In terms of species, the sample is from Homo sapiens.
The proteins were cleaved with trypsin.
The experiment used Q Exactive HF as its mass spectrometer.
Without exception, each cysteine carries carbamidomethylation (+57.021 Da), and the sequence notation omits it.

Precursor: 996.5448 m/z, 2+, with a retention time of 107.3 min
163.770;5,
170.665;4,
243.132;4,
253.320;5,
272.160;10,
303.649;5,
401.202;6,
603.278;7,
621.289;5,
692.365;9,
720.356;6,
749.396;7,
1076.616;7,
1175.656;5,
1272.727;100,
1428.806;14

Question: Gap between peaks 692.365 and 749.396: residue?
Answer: The step is 57.031; glycine (G) has residue mass 57.021 and matches it.

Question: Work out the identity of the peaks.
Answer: y6 at 692.365, y7 +G at 749.396, y10 +TLI at 1076.616, y11 +V at 1175.656, y12 +P at 1272.727, y14 +GV at 1428.806, b3 +SAL at 272.160, b4 +E at 401.202, b6 +YG at 621.289, b7 +V at 720.356, b6-H2O at 603.278, internal-LE at 243.132

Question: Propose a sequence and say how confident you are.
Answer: SALEYGVPVTLIGEAVFAR
Confidence: very high, 99%

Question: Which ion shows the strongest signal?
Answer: m/z 1272.727 is identified as y12, representing the last 12 residues (PVTLIGEAVFAR), charge 1+.

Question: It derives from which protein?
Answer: 6-phosphogluconate dehydrogenase, decarboxylating (PGD, P52209), residues 270 to 288.